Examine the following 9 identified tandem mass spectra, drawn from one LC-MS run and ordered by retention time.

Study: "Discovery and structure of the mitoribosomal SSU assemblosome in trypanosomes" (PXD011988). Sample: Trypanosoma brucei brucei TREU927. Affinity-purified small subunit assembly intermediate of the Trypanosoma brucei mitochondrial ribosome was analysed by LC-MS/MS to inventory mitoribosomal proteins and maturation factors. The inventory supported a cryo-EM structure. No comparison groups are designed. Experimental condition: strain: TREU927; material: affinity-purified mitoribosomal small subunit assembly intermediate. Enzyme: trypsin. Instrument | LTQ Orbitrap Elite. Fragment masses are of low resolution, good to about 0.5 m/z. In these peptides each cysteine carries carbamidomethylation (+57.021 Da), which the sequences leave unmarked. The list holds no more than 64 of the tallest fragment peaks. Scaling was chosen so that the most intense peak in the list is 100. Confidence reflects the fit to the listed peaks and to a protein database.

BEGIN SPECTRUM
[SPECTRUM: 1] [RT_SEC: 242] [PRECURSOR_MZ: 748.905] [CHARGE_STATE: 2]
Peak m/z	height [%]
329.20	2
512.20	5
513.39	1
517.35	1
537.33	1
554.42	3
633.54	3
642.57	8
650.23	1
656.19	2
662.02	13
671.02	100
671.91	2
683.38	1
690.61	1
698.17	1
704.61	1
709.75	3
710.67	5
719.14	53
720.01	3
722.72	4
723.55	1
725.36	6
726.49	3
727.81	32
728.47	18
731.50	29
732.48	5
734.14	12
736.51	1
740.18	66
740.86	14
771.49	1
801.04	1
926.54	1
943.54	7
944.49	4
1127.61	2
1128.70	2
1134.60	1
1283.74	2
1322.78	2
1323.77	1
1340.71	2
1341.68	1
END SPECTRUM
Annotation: y10 (943.54), y13 (1283.74), y13^2 (642.57), b5 (554.42), b14 (1322.78), b14^2 (662.02), p-H2O^2 (740.18), p-NH3^2 (740.86), y10 13C (944.49), b14 13C (1323.77)
Best candidate: GRPSRPGSLAASQGR [fairly high, 90%]
Mods: none; Elemental formula: C60H105N25O20; Explained intensity: 28%; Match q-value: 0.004; From protein: Uncharacterized protein (10C8.95, Q587H8)

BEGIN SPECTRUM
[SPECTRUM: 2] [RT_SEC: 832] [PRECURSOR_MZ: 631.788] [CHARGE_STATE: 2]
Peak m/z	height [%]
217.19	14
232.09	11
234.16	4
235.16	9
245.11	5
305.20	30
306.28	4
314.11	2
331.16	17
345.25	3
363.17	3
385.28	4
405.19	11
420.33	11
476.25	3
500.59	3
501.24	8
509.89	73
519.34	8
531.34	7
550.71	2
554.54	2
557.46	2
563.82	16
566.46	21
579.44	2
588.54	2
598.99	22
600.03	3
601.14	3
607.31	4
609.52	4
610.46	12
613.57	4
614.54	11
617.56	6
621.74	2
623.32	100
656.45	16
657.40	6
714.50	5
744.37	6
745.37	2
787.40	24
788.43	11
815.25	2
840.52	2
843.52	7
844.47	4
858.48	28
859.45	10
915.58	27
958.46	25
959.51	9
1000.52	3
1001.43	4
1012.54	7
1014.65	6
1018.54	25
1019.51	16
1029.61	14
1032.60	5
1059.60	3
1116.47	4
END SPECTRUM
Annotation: y3 (305.20), y4 (420.33), y5 (519.34), y6 (656.45), y7 (787.40), y8 (858.48), y9 (1018.54), y9^2 (509.89), y10^2 (566.46), b2 (245.11), b3 (405.19), b4 (476.25), b5 (607.31), b6 (744.37), b7 (843.52), b8 (958.46), b9 (1059.60), b10 (1116.47), y8-H2O (840.52), y9-H2O (1000.52), y9-NH3 (1001.43), a2 (217.19), y6 13C (657.40), b6 13C (745.37), y7 13C (788.43), b7 13C (844.47), y8 13C (859.45), b8 13C (959.51), y9 13C (1019.51)
Best candidate: MLCAMHVDTGK [high, 99%]
Mods: only the fixed ones; Elemental formula: C51H87N15O16S3; Explained intensity: 54%; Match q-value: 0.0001; From protein: Uncharacterized protein (Tb08.5H5.480, Q57UJ2)

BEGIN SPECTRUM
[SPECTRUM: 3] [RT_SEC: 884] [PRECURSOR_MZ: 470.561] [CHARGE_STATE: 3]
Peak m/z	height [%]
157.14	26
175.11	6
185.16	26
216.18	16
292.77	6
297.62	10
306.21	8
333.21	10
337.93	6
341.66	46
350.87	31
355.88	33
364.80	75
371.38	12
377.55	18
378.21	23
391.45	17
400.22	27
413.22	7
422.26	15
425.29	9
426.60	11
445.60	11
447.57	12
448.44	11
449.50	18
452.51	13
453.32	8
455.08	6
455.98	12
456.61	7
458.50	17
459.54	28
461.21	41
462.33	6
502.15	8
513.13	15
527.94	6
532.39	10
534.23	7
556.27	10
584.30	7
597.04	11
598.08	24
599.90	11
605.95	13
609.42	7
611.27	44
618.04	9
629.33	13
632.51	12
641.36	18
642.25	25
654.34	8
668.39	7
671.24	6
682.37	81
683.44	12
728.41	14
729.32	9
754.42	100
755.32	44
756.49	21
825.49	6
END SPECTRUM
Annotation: y3 (425.29), y4 (611.27), y5 (682.37), y5^2 (341.66), y10^2 (598.08), b2 (216.18), b3^2 (157.14), b6 (629.33), b7 (728.41), b7^2 (364.80), b11^2 (632.51), b7-H2O^2 (355.88), y4^2 or b6-H2O^2 (306.21), y6^2 or b8-H2O^2 (391.45), b4 or b8^2 (400.22), y5 13C (683.44)
Best candidate: SKPSDNVAWYDK [high, 99%]
Mods: none; Elemental formula: C63H92N16O21; Explained intensity: 39%; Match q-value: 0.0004; From protein: Uncharacterized protein (Tb11.01.2170, Q383N9)

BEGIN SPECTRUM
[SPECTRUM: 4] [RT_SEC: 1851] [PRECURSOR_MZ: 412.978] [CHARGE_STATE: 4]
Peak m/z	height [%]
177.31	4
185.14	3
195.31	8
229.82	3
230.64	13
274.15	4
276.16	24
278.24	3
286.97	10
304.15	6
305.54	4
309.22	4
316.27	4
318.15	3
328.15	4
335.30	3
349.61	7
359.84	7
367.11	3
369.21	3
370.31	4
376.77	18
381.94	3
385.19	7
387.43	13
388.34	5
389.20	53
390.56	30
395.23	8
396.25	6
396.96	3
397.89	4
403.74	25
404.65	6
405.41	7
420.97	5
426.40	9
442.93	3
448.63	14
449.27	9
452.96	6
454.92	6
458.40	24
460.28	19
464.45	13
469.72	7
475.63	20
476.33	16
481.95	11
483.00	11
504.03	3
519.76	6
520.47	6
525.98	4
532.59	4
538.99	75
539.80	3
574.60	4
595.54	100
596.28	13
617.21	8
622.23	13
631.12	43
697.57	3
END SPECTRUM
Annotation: y2 (276.16), y3 (389.20), y4 (460.28), y4^2 (230.64), b9^2 (538.99), b10^2 (595.54), b11^2 (631.12), y3^2 or b2 (195.31)
Best candidate: GHWVLRDPDIAITR [fairly high, 90%]
Mods: none; Elemental formula: C74H117N23O20; Explained intensity: 44%; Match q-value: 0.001; From protein: Uncharacterized protein (Tb06.4M18.320, Q584U9)

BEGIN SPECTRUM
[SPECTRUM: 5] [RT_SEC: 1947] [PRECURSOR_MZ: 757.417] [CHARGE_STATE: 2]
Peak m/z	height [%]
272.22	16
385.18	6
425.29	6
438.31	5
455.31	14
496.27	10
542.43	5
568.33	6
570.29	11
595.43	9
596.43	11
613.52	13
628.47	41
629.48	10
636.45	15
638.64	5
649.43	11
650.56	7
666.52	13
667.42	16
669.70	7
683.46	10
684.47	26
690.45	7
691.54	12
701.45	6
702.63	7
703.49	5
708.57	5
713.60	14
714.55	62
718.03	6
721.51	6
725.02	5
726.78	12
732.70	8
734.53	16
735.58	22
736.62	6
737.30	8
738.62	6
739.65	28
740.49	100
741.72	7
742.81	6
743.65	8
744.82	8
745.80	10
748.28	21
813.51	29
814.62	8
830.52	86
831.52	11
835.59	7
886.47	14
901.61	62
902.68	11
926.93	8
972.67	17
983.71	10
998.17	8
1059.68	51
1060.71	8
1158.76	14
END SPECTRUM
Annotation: y8 (830.52), y9 (901.61), y10 (972.67), y11 (1059.68), y12 (1158.76), b5 (455.31), b7 (613.52), b8 (684.47), y6-H2O (628.47), y8-NH3 (813.51), b5-NH3 (438.31), b7-H2O (595.43), b7-NH3 (596.43), b8-H2O (666.52), b8-NH3 (667.42), y8-NH3 13C (814.62), y8 13C (831.52), y9 13C (902.68), y11 13C (1060.71)
Best candidate: ANVAVSAAPSSIADIK [fairly high, 90%]
Mods: none; Elemental formula: C65H112N18O23; Explained intensity: 44%; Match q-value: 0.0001; From protein: Sulfotransferase (Tb07.5F10.860, Q57UM1)

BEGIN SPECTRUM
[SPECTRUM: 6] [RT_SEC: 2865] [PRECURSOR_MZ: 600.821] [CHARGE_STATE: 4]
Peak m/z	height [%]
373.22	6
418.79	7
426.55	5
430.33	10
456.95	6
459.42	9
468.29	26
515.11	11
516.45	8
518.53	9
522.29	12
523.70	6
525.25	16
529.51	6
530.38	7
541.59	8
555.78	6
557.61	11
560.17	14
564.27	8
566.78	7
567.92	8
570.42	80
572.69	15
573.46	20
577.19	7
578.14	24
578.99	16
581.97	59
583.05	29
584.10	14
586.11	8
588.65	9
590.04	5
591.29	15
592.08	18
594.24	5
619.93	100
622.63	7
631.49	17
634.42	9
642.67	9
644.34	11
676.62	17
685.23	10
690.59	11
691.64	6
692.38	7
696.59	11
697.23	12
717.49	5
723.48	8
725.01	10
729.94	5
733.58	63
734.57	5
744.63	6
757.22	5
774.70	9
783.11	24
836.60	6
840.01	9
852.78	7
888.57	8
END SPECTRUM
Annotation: y10^2 (570.42), y11^2 (619.93), y12^2 (676.62), y13^2 (733.58), y14^2 (783.11), b7 (723.48), b8 (836.60), b9^2 (468.29), b10^2 (525.25), b11^2 (581.97), b12^2 or y17^3 (631.49)
Best candidate: IHSNGTLLVNLVGDGINHEELR [fairly high, 90%]
Mods: none; Elemental formula: C103H170N32O34; Explained intensity: 45%; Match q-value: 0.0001; From protein: Uncharacterized protein (Tb10.70.5720, Q38C38)

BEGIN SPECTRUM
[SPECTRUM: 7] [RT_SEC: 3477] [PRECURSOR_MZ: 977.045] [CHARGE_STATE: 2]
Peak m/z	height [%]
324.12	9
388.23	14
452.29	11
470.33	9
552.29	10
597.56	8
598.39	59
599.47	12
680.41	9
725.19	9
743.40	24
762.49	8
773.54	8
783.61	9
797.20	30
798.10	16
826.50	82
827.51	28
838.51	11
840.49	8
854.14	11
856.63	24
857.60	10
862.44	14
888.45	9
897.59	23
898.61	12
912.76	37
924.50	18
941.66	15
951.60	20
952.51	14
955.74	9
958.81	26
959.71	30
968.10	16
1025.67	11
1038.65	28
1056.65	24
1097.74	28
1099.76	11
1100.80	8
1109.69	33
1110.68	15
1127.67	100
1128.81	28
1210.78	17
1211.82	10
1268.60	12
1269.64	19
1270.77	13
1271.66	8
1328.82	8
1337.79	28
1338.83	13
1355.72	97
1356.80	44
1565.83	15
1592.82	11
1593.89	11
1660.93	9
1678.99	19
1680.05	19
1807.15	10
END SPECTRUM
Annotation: y3 (388.23), y5 (598.39), y7 (826.50), y8 (897.59), y10 (1097.74), y11 (1210.78), y16^2 (912.76), b6 (743.40), b7 (856.63), b9 (1056.65), b10 (1127.67), b12 (1355.72), b14 (1565.83), b14^2 (783.61), b15 (1678.99), b7-H2O (838.51), b8-H2O (951.60), b9-H2O (1038.65), b10-H2O (1109.69), b12-H2O (1337.79), b15-H2O (1660.93), b16 or y16-NH3 (1807.15), p-H2O^2 (968.10), y5 13C (599.47), y7 13C (827.51), b7 13C (857.60), y8 13C (898.61), b8-H2O 13C (952.51), b10 13C (1128.81), y11 13C (1211.82), b12-H2O 13C (1338.83), b12 13C (1356.80), b15 13C (1680.05)
Best candidate: ERQLSELLSAPMPLLQK [high, 99%]
Mods: none; Elemental formula: C86H149N23O26S; Explained intensity: 70%; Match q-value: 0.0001; From protein: Kinetoplast ribosomal PPR-repeat containing protein 3 (TB927.1.1160, Q4GZA2)

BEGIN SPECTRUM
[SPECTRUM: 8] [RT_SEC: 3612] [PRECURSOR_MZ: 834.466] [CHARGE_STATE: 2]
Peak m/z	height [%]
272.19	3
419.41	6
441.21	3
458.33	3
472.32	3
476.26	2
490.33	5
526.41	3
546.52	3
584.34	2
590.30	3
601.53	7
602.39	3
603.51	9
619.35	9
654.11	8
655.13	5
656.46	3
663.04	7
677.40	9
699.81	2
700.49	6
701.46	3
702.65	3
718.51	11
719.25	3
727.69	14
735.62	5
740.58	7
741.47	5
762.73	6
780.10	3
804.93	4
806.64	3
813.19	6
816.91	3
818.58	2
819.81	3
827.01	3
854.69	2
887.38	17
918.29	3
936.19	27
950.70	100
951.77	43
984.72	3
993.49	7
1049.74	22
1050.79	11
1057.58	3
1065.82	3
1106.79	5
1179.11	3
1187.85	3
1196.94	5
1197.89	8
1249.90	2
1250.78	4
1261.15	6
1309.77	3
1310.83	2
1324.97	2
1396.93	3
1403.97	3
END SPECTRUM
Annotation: y2 (272.19), y3 (419.41), y4 (490.33), y5 (603.51), y6 (740.58), y8 (950.70), y9 (1049.74), y10 (1196.94), y11 (1324.97), y11^2 (663.04), y12^2 (727.69), b4 (472.32), b5 (619.35), b6 (718.51), b9 (1065.82), b11 (1249.90), b12 (1396.93), b5-H2O (601.53), b6-H2O (700.49), y8 13C (951.77), y9 13C (1050.79)
Best candidate: TLEQFVPLHLAFPR [high, 99%]
Mods: none; Elemental formula: C80H122N20O19; Explained intensity: 58%; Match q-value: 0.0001; From protein: Mitochondrial RNA binding complex 1 subunit (Tb10.70.7960, Q38CK0)

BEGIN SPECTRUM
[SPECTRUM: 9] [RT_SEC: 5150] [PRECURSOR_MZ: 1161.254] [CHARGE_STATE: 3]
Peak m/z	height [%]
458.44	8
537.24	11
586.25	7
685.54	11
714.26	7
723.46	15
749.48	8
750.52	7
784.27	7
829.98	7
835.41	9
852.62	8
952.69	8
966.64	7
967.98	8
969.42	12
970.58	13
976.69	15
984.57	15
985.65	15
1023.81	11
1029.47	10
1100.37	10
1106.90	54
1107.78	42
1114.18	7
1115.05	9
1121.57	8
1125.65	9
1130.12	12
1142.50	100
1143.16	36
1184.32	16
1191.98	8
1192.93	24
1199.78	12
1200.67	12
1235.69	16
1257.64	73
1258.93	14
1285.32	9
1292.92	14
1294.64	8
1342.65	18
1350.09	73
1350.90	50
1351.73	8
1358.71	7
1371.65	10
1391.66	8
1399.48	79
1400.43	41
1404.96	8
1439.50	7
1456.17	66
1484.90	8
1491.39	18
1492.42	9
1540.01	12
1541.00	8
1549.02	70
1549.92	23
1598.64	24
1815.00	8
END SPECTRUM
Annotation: y6 (723.46), y8 (984.57), y10^2 (586.25), y11 (1257.64), y12 (1358.71), y18^2 (976.69), y20^2 (1106.90), y21^2 (1142.50), y24^2 (1292.92), y25^2 (1350.09), y26^2 (1399.48), y27^2 (1456.17), y28^2 (1491.39), b7 (685.54), b10 (969.42), b12 (1199.78), y7-H2O (852.62), y8-H2O (966.64), b10-NH3 (952.69), b27-H2O^2 or b27-NH3^2 (1371.65)
Best candidate: SSLVNAIVNAMVAPYGHLQGTTSSVNFYNIADK [fairly high, 90%]
Mods: none; Elemental formula: C154H241N41O49S; Explained intensity: 48%; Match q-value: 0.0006; From protein: G domain-containing protein (Tb08.26A17.870, Q57XB3)